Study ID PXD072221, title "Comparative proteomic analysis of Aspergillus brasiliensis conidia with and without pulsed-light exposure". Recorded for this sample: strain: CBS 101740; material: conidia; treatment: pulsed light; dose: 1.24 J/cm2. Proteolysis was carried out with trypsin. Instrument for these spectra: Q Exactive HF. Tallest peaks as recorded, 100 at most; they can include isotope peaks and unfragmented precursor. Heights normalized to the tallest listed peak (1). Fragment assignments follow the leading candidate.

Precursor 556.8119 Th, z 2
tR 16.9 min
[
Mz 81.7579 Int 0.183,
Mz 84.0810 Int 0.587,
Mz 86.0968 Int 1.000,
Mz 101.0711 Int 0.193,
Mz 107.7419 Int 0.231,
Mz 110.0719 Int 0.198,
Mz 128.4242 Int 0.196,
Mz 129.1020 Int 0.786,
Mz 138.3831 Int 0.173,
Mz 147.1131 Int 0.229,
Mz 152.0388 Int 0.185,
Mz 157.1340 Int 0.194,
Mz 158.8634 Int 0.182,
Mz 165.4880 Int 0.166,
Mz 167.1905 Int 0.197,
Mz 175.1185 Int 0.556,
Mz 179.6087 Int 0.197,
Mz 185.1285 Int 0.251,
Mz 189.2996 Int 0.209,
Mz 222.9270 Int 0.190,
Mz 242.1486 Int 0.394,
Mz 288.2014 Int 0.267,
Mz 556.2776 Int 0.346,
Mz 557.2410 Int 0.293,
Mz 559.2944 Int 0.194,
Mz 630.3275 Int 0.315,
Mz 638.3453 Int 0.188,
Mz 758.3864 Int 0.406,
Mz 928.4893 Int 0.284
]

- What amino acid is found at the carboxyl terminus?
  The residue is arginine (R).

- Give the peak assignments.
  immonium L/I (86.0968) | immonium Q (101.0711) | a(2) (157.1340) | y(1) (175.1185) | b(2) (185.1285) | b(3) (242.1486) | y(4) (559.2944) | y(5) (630.3275) | y(6) (758.3864) | y(8) (928.4893)

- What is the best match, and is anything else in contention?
  1. IAGLQAQQQR, 99%

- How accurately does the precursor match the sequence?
  With a calculated m/z of 556.8122, the error comes to -0.5 ppm.

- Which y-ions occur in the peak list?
  y1, y4, y5, y6 and y8.